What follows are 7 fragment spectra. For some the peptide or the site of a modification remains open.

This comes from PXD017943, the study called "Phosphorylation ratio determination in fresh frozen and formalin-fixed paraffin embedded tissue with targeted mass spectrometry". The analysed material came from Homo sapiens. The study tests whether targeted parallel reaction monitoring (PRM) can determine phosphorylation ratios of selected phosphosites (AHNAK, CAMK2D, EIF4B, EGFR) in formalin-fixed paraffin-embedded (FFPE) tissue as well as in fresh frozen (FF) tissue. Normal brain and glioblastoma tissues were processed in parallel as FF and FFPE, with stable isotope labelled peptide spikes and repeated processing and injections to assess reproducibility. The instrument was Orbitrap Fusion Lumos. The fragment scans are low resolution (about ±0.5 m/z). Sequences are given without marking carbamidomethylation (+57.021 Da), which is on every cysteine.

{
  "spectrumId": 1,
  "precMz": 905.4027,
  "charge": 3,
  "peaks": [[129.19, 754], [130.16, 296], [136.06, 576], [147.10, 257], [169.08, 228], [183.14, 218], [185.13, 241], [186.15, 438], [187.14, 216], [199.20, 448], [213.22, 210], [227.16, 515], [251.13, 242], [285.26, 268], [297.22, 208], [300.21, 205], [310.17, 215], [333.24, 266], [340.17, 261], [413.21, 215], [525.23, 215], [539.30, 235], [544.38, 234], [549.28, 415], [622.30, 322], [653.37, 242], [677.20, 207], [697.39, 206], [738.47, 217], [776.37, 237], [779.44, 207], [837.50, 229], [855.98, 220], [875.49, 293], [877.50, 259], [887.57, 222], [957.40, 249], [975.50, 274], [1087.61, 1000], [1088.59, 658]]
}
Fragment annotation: y1 +K at 147.10 | y2 +W at 333.24 | y4 +SE at 549.28 | y6 +NI at 776.37 | y7 +V at 875.49 | y9 +PD at 1087.61 | y9++ at 544.38 | b2 +RQ at 285.26 | b4 +SS[Phospho] at 539.30 | b8 at 975.50 | b5-H3PO4 at 622.30 | b8-H2O at 957.40 | a1 or y1-H2O at 129.19
Proposed peptides:
- RQSS[Phospho]T[Phospho]PSAPELGQQPDVNISEWK 40%
- RQS[Phospho]ST[Phospho]PSAPELGQQPDVNISEWK 35%
- RQS[Phospho]S[Phospho]TPSAPELGQQPDVNISEWK 15%

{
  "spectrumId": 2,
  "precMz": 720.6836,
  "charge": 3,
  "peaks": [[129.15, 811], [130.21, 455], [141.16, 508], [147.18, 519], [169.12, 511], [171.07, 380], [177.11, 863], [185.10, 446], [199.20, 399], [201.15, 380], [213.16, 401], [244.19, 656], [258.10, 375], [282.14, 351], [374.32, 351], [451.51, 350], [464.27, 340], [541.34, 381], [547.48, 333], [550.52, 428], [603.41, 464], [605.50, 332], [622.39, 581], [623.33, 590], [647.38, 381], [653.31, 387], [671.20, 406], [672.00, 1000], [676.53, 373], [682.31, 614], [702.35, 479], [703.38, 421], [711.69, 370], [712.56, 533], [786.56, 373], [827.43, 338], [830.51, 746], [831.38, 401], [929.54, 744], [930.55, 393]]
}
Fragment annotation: none
Proposed peptides: no confident match

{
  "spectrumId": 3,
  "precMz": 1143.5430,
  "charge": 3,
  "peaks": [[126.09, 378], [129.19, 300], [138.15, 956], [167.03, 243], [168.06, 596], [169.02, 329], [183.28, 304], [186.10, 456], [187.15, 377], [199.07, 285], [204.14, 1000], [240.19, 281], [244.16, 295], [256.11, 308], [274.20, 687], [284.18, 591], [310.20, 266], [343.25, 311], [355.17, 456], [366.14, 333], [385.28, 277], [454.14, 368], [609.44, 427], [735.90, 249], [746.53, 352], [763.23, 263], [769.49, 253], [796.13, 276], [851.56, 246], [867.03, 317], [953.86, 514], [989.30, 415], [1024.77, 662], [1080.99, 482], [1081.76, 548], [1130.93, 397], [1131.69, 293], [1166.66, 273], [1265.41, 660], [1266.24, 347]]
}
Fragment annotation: none
Proposed peptides: unidentified

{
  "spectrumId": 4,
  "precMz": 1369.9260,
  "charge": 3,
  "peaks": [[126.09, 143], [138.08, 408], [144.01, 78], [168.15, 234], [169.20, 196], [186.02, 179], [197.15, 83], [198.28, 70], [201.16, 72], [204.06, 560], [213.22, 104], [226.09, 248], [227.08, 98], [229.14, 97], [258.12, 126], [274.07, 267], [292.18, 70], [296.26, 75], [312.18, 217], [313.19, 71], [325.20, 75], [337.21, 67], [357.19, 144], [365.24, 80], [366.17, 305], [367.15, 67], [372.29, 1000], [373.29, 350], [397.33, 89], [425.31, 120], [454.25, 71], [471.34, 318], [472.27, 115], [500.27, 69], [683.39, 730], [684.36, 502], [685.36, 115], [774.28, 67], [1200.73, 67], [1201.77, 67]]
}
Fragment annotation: none
Proposed peptides: no reliable match

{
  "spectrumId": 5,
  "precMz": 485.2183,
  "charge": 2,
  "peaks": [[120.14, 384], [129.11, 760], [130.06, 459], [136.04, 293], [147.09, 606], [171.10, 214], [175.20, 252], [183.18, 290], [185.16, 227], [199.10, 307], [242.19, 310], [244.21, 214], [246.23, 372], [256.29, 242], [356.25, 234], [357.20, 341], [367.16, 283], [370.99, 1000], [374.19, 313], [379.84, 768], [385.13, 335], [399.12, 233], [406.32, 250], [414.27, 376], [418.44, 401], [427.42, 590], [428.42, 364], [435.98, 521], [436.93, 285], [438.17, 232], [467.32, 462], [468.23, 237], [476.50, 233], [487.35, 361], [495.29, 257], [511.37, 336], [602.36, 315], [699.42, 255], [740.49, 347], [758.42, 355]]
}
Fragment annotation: y1 +K at 147.09 | y6 at 602.36 | y1-H2O at 129.11 | y8-H3PO4 at 758.42 | y8-H3PO4++ at 379.84 | b2-H3PO4 at 183.18 | prec-H3PO4++ at 435.98 | prec-H2O++ at 476.50
Proposed peptides:
- LS[Phospho]SAPAESK 50%
- LSS[Phospho]APAESK 45%

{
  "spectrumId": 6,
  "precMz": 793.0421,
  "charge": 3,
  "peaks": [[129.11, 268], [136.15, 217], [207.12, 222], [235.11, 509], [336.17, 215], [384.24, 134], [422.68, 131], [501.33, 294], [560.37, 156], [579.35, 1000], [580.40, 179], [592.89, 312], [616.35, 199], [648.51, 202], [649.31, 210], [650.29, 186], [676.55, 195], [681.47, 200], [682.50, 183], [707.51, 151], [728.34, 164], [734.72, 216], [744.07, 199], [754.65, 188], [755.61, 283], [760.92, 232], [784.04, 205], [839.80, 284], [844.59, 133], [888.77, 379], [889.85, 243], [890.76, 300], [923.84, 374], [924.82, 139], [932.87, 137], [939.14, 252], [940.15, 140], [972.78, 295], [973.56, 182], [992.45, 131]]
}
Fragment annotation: none
Proposed peptides: unidentified

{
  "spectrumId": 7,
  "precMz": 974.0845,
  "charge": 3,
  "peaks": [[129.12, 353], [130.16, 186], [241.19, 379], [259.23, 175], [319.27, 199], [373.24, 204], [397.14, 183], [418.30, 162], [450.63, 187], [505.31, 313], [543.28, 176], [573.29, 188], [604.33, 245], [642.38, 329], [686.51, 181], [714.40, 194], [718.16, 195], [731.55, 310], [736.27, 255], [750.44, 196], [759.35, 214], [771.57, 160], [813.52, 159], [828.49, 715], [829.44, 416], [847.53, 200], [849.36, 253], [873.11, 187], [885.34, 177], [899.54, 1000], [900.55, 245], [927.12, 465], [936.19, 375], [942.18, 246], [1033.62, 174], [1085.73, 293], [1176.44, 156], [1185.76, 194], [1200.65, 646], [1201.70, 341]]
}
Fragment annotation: none
Proposed peptides: unknown